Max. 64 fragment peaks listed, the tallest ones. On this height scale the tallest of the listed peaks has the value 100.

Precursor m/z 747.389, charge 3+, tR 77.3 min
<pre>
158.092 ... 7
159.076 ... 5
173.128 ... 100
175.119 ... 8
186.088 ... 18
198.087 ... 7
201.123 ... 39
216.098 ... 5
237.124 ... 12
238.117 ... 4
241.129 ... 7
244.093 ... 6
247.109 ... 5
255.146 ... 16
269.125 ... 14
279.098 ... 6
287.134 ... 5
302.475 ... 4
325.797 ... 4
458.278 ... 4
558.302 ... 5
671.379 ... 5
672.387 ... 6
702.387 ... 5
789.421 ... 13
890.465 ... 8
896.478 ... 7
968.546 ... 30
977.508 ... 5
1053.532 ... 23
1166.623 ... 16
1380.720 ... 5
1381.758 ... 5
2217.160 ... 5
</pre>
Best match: AGGTYDQLFYRPTVLANTPR
Confidence in the match: probable, 90%
Modifications: none
Formula: C101H154N28O30
Bond coverage: 6 of 19
Stretches of unproven order: A1-G3, Y5-R11, P12-V14, A16-P19
Assigned peaks:
<pre>
158.092 ... 7 a3
159.076 ... 5 unknown
173.128 ... 100 unknown
175.119 ... 8 y1
186.088 ... 18 b3
198.087 ... 7 internal GGT-H2O
201.123 ... 39 unknown
216.098 ... 5 internal GGT
237.124 ... 12 unknown
238.117 ... 4 unknown
241.129 ... 7 unknown
244.093 ... 6 unknown
247.109 ... 5 unknown
255.146 ... 16 y2-NH3
269.125 ... 14 b4-H2O
279.098 ... 6 unknown
287.134 ... 5 b4
302.475 ... 4 unknown
325.797 ... 4 unknown
458.278 ... 4 unknown
558.302 ... 5 y5
671.379 ... 5 y6
672.387 ... 6 unknown
702.387 ... 5 unknown
789.421 ... 13 unknown
890.465 ... 8 unknown
896.478 ... 7 unknown
968.546 ... 30 y9
977.508 ... 5 y16 2+
1053.532 ... 23 unknown
1166.623 ... 16 unknown
1380.720 ... 5 unknown
1381.758 ... 5 unknown
2217.160 ... 5 unknown
</pre>
Further peaks fit a co-eluting peptide: SLANSSDIATLIYTSGSTGRPK, 3+, precursor 747.06. Ions: 201.123 b2, 702.387 y7, 789.421 y8, 890.465 y9, 1053.532 y10

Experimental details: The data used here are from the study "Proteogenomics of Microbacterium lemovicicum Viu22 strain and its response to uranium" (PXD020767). Sample: Microbacterium sp. LEw-1055. Conditions of this sample: strain: Viu22. The enzyme used for digestion was trypsin. The spectra were recorded on Q Exactive HF.